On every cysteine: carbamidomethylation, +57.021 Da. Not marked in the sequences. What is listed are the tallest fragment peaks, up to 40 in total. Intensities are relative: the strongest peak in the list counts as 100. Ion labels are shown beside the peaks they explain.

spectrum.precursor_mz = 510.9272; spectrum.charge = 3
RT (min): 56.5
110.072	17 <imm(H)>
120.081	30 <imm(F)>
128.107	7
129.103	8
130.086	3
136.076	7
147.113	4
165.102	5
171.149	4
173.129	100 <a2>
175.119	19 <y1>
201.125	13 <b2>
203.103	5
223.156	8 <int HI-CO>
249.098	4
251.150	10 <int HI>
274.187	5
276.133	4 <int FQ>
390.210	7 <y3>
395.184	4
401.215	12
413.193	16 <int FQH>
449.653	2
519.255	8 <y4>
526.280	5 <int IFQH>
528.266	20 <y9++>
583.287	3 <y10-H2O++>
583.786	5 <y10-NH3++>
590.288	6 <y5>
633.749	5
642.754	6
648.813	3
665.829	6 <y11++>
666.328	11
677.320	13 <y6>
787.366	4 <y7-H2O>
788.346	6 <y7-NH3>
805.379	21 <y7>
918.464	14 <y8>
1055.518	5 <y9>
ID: SIFQHIQSAQ[Deamidated]SQR [95%]
Mass error: +0.7 ppm; Share of listed intensity explained: 78%; Backbone bonds with an ion: 9 of 12; Measured neutral mass: 1529.760 Da

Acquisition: Sampled organism(s): Homo sapiens. Conditions of this sample: strain: COLO320. The digest was prepared with trypsin. Fragmentation was carried out by HCD.